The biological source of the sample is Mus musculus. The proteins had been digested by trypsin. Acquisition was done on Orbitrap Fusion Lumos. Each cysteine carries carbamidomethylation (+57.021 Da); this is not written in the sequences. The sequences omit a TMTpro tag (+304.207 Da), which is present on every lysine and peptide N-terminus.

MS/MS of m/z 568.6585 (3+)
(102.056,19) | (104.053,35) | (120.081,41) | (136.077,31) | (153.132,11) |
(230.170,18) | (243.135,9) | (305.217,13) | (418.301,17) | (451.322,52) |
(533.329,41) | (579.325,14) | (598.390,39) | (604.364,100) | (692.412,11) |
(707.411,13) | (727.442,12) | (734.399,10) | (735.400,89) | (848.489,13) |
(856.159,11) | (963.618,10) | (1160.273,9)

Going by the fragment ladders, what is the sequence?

The precursor, m/z 568.6585 with charge state 3+, has neutral mass 1702.954 Da.

y series read C-terminus first; origin at water plus a proton (19.018):
y1 451.322: +432.304 = K(+304.21)
y2 598.390: +147.068 = F
y3 727.442: +129.052 = E
End of the y ladder to MH+: 976.52 = residues left unassigned

We read the b series from the N-terminus, starting from a proton (1.007):
b1 418.301: +417.294 = L/I with the terminal +304.21
b2 533.329: +115.028 = D
b3 604.364: +71.035 = A
b4 735.400: +131.036 = M
b5 848.489: +113.089 = L/I

b 848.489 plus y 727.442 differs from the neutral mass plus two protons by 129.04 = E

The peptide comes out as LDAMLEEFK, calculated mass 1702.946 Da. The masses do not tell L from I, so that choice is not read from the ladders.

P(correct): 0.99
Ions assigned:
102.056 → imm(E)
104.053 → imm(M)
120.081 → imm(F)
243.135 → int(LE)
305.217 → cleaved tag
418.301 → b1
451.322 → y1
533.329 → b2
598.390 → y2
604.364 → b3
707.411 → a4
727.442 → y3
735.400 → b4
848.489 → b5